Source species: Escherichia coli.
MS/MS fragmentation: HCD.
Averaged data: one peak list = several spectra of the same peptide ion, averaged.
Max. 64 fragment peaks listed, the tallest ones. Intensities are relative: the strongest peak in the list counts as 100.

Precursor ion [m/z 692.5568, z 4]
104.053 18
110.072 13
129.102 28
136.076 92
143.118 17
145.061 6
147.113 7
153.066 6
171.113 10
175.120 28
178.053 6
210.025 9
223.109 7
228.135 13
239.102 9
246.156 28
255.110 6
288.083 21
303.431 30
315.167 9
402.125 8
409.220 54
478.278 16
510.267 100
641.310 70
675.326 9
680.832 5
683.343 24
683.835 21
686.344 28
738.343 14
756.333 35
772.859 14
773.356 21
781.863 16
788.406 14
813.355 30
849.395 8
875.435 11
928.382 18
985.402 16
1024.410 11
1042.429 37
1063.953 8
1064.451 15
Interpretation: AVGLHYFSKGNGEDSYGGN(+0.98)GDMTYAR, almost certain
Theoretical neutral mass: 2766.1980 Da
Share of listed intensity explained: 77%
Peak labels: imm M (104.05), imm H (110.07), imm Y (136.08), a2+ (143.12), b2+ (171.11), y1+ (175.12), b3+ (228.14), y2+ (246.16), internal N(+0.98)GD (288.08), y3+ (409.22), b5+ (478.28), y4+ (510.27), y5+ (641.31), b13++ (680.83), b14++ (738.34), y6+ (756.33), b15-H2O++ (772.86), b15-NH3++ (773.36), b15++ (781.86), b7+ (788.41), y7+ (813.36), b8+ (875.44), y8+ (928.38), y9+ (985.40), y10-H2O+ (1024.41), y10+ (1042.43), b21++ (1063.95), b21++ isotope (1064.45)